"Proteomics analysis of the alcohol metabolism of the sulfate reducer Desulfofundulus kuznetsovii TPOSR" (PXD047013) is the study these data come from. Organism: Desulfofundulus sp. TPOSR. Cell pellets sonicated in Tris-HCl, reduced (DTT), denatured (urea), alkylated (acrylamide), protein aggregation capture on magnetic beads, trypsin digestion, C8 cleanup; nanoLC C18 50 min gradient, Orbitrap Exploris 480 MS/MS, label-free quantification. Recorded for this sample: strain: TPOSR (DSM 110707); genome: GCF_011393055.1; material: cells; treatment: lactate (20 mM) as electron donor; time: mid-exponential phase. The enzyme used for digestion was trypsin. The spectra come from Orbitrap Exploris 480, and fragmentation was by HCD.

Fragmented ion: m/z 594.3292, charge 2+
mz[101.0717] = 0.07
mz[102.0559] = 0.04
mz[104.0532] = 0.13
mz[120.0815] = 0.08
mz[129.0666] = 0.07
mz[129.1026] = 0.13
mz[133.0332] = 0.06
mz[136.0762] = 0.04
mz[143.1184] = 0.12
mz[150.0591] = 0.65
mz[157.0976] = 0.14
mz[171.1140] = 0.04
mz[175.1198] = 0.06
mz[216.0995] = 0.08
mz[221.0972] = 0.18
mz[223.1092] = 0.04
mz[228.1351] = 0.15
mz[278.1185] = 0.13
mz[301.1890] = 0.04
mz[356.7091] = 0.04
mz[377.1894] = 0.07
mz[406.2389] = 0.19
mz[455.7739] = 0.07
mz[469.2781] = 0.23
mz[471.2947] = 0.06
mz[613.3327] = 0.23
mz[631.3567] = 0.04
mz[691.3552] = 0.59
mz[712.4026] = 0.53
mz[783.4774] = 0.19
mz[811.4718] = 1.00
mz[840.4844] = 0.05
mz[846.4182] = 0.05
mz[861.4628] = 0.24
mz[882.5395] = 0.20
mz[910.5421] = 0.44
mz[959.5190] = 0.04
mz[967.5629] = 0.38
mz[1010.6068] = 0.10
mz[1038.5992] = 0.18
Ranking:
- RLVEDVVVGAM	very high
Modifications: none
Elemental formula: C51H90N14O16S
Theoretical neutral mass: 1186.6380 Da
Cleavages seen: 6 of 10
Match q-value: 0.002
Residues the ladder does not order: R1-D5
Fragment annotation: 811.4718: b7, 150.0591: y1, 712.4026: b6, 910.5421: b8, 967.5629: b9, 613.3327: b5, 882.5395: a8, 783.4774: a7, 406.2389: b7^2+, 1038.5992: b10, 221.0972: y2, 228.1351: VGA internal, 157.0976: VG internal, 104.0532: immonium M, 129.1026: VG-CO internal, 278.1185: y3, 1010.6068: a10, 455.7739: b8^2+, 377.1894: y4, 101.0717: GA-CO internal, 129.0666: GA internal, 356.7091: b6^2+, 102.0559: immonium E